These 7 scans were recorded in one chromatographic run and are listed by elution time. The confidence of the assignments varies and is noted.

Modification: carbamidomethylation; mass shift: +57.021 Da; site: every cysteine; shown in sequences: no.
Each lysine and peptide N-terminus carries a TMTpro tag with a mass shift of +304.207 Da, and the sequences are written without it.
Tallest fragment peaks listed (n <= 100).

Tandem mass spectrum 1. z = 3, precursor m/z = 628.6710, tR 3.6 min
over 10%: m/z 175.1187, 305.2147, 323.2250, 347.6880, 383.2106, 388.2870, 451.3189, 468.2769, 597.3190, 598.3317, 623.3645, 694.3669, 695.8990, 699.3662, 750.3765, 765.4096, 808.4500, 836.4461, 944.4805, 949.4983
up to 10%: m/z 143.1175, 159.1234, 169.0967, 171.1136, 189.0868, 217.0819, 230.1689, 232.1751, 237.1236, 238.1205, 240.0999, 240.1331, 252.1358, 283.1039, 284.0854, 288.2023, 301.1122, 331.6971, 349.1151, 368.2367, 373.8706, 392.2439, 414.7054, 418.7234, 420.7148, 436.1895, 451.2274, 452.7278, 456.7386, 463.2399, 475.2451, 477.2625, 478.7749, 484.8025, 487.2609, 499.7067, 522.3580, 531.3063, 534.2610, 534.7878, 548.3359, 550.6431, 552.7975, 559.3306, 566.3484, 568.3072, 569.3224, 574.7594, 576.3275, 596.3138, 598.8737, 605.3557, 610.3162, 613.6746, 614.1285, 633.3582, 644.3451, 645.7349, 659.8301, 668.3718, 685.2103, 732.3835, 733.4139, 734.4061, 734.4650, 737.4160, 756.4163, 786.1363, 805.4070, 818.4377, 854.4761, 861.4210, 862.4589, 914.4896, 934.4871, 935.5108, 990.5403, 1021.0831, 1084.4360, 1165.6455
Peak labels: 240.13: internal PAA, 301.11: internal QGD, 305.21: intact tag, 451.32: y1, 468.28: b1, 475.25: y6^2, 548.34: y2-H2O, 566.35: y2, 569.32: a2, 597.32: b2, 605.36: y3-H2O, 623.36: y3, 644.35: y10^2, 694.37: b3, 733.41: y4-H2O, 734.41: y4-NH3, 737.42: a4, 765.41: b4, 808.45: a5, 818.44: b5-H2O, 836.45: b5, 862.46: y5-H2O, 935.51: b6, 949.50: y6
First choice: YEPAAVS[Dehydrated]EQGDK
Match probability: 0.55
Alternatives: YEPAAVSE[Dehydrated]QGDK (prob. 0.30); something unlisted (prob. 0.15)
Protein: Sodium/potassium-transporting ATPase subunit alpha-1 (ATP1A1, P05023); Species: Homo sapiens; Precursor neutral mass: 1882.991 Da

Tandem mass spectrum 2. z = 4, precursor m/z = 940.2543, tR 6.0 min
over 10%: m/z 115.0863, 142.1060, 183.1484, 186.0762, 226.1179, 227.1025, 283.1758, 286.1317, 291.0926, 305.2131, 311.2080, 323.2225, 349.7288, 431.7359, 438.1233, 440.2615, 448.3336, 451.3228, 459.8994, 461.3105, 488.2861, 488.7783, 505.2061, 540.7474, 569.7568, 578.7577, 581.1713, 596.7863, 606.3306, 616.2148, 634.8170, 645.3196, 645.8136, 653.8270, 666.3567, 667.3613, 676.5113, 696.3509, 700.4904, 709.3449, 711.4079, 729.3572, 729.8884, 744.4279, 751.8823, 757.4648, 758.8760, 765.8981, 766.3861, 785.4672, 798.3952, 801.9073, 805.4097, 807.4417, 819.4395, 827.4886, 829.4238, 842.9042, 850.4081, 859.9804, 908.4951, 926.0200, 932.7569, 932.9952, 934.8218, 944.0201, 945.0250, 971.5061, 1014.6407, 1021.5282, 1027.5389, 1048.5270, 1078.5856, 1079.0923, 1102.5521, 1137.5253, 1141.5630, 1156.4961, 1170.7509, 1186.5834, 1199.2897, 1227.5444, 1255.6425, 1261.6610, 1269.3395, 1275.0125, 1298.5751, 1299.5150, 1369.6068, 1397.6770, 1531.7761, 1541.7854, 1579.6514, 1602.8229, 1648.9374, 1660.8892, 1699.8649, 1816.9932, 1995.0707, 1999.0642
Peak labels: 305.21: intact tag, 440.26: y4, 461.31: b1, 596.79: b8^2, 645.32: b9^2, 666.36: y6, 667.36: y6 iso1, 709.34: b10^2, 711.41: y10^2, 765.90: b11^2, 859.98: y13^2, 908.50: y14^2, 944.02: y15^2, 1048.53: b6
First choice: REEAEESGPQLAPLGAPAPEPKPEPEPPAR with an M+3 precursor
Match probability: 0.90
Protein: EF-hand domain-containing protein D1 (EFHD1, Q9BUP0); Species: Homo sapiens; Precursor neutral mass: 3756.988 Da (M+3 peak)

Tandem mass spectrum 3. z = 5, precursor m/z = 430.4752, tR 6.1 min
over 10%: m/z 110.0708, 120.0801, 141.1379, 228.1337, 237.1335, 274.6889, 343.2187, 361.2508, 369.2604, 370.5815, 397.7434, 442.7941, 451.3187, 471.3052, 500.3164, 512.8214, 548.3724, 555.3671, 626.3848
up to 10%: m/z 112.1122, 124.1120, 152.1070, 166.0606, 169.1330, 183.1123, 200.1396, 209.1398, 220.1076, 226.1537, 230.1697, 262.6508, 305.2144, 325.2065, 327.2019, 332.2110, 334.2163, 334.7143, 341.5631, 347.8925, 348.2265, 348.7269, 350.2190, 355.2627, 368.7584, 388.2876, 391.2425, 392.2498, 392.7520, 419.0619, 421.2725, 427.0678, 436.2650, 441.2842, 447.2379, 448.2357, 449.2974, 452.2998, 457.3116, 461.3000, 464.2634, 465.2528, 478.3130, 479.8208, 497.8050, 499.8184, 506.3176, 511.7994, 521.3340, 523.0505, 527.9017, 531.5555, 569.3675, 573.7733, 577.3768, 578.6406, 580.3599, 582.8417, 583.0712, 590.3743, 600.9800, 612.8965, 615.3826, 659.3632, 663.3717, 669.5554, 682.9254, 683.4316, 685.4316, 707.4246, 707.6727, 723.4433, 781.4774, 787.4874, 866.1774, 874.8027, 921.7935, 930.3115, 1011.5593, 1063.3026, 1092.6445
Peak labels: 110.07: imm. H, 120.08: imm. F, 200.14: internal IN-CO, 209.14: internal VH-CO, 228.13: internal IN, 237.13: internal VH, 274.69: y2^2, 305.21: intact tag, 327.20: internal NIV, 343.22: y3^2, 350.22: internal IVH, 369.26: b1^2, 392.75: y4^2, 427.07: p-NH3^5, 442.79: b2^2, 449.30: y5^2, 451.32: y1, 464.26: internal NIVH, 471.31: b3^2, 497.81: y6-NH3^2, 506.32: y6^2, 512.82: b4^2, 548.37: y2, 569.37: b5^2, 626.38: b6^2, 682.93: b7^2, 685.43: y3
First choice: KFGT[Dehydrated]INIVHPK
Match probability: 0.90
Protein: Phosphoserine aminotransferase (PSAT1, Q9Y617); Species: Homo sapiens; Precursor neutral mass: 2147.340 Da

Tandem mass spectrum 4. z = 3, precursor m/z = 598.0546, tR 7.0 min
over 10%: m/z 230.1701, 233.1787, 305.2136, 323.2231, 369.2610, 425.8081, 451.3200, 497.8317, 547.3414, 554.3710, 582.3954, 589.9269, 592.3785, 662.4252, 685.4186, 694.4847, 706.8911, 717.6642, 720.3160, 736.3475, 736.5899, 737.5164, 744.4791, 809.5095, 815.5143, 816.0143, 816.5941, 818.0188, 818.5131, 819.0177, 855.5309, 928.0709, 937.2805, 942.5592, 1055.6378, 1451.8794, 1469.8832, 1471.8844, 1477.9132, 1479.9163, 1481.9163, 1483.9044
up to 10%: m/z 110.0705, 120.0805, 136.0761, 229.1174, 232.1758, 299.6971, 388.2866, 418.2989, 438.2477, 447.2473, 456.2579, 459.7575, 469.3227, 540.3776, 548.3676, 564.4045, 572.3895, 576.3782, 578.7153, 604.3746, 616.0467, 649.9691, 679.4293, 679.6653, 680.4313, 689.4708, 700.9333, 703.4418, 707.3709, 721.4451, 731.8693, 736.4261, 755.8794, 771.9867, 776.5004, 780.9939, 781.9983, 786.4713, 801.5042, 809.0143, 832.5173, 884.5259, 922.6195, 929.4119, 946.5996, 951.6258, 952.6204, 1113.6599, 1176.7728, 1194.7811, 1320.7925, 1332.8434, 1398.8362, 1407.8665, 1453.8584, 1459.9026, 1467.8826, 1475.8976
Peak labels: 120.08: imm. F, 299.70: y2^2, 305.21: intact tag, 369.26: b1^2, 425.81: b2^2, 451.32: y1, 469.32: b3^2, 497.83: b4^2, 554.37: b5^2, 592.38: p-NH3^3, 662.43: b7-H2O^2, 685.42: y3, 737.52: b1, 855.53: y5, 942.56: y6, 1055.64: y7, 1176.77: b6-H2O, 1194.78: b6
First choice: KLSGLSFK
Match probability: 0.99
Protein: MARCKS-related protein (MARCKSL1, P49006); Species: Homo sapiens; Precursor neutral mass: 1791.142 Da; Specificity: one end was not made by the enzyme

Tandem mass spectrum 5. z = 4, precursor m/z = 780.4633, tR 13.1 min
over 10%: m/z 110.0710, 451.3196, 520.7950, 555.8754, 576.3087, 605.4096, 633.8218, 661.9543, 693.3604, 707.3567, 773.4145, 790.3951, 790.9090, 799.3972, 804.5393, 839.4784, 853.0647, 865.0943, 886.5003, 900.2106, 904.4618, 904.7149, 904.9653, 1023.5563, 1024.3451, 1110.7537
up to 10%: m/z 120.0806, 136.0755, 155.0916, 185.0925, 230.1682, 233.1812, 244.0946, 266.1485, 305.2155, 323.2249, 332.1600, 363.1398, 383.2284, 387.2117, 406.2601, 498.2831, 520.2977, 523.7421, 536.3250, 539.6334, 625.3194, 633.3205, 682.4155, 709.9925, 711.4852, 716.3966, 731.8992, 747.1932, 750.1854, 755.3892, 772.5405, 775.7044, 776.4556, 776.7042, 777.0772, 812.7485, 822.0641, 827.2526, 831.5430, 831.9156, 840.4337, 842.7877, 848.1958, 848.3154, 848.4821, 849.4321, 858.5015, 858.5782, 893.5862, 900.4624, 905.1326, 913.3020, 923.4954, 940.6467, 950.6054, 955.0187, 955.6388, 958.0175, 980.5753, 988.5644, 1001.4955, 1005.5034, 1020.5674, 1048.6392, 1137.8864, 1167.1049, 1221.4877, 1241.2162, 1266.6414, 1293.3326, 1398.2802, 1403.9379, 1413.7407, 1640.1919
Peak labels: 110.07: imm. H, 120.08: imm. F, 136.08: imm. Y, 185.09: internal PS, 244.09: internal QD, 305.22: intact tag, 332.16: internal FPS, 383.23: internal PSVV, 406.26: b1, 451.32: y1, 555.88: y5^2, 576.31: b7^2, 605.41: y6^2, 625.32: b8-NH3^2, 633.82: b8^2, 661.95: y7^2, 707.36: b9^2, 711.49: y8^2, 716.40: b3, 773.41: b4, 775.70: p-H2O^4, 790.40: b11-H2O^2, 799.40: b11^2, 804.54: y10^2, 840.43: b12-NH3^2, 853.06: y11^2, 858.50: a5, 886.50: b5, 940.65: y3, 955.02: b14^2, 1023.56: b6, 1110.75: y5, 1266.64: b8
First choice: TFYGLHQDFPSVVLVGLGKK with an M+1 precursor
Match probability: 0.99
Protein: Cytosol aminopeptidase (LAP3, P28838); Species: Homo sapiens; Precursor neutral mass: 3117.824 Da (M+1 peak)

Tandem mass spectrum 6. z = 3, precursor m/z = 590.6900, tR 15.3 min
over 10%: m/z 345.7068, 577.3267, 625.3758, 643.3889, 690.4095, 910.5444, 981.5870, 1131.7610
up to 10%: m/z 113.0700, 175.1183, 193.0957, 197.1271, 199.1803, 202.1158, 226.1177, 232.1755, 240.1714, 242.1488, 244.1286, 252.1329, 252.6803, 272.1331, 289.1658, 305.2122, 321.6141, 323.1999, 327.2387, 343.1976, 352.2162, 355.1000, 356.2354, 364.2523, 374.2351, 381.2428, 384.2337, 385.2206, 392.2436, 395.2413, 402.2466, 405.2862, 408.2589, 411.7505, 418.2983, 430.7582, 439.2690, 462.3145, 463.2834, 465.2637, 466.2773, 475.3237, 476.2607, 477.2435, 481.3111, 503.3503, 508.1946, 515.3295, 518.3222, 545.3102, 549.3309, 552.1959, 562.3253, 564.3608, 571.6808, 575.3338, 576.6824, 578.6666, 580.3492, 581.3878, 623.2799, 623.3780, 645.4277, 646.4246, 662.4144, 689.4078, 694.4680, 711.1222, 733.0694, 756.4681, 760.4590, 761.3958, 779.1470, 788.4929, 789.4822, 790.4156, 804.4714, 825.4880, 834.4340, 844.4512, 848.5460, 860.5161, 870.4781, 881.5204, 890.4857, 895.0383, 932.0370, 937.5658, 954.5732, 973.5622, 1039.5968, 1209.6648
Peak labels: 175.12: y1, 197.13: internal T[Dehydrated]L, 226.12: internal AAT[Dehydrated], 242.15: internal VAA, 272.13: y2-NH3, 289.17: y2, 305.21: intact tag, 364.25: a1, 384.23: y3-H2O, 385.22: y3-NH3, 392.24: b1, 402.25: y3, 411.75: y8-NH3^2, 463.28: b2, 515.33: y4, 549.33: a3, 577.33: b3, 643.39: y6, 662.41: a4, 690.41: b4, 756.47: y7, 789.48: b5, 860.52: b6, 910.54: y9, 981.59: y10
First choice: SANLVAAT[Dehydrated]LGAILNR
Match probability: 0.90
Protein: Hexokinase-1 (HK1, P19367); Species: Homo sapiens; Precursor neutral mass: 1769.048 Da

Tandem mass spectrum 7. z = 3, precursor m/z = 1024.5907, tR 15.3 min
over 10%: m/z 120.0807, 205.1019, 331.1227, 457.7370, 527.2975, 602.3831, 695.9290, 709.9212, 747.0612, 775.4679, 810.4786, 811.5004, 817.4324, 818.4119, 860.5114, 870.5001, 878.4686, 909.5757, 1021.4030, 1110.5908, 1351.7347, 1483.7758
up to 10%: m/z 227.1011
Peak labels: 457.74: y8^2, 709.92: b7-H2O^2, 775.47: b8^2, 817.43: y7, 860.51: b10^2, 1110.59: y10, 1351.73: y13
First choice: KTDPWSLLAVLGAPVPSDLQAQR with an M+1 precursor
Match probability: 0.60
Alternatives: something unlisted (prob. 0.40)
Precursor neutral mass: 3070.750 Da (M+1 peak)

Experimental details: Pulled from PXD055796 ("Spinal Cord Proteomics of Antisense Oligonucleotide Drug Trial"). Sampled organism(s): Homo sapiens. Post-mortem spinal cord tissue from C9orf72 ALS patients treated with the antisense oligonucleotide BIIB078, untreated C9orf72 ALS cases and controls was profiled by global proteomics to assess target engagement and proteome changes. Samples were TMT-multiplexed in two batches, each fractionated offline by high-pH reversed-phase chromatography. The sample: run type: fraction series; material: spinal cord tissue; extract: high-pH reversed-phase peptide fraction; fraction: 54. Enzyme used for proteolysis: trypsin. Spectra were recorded on Orbitrap Astral using HCD fragmentation.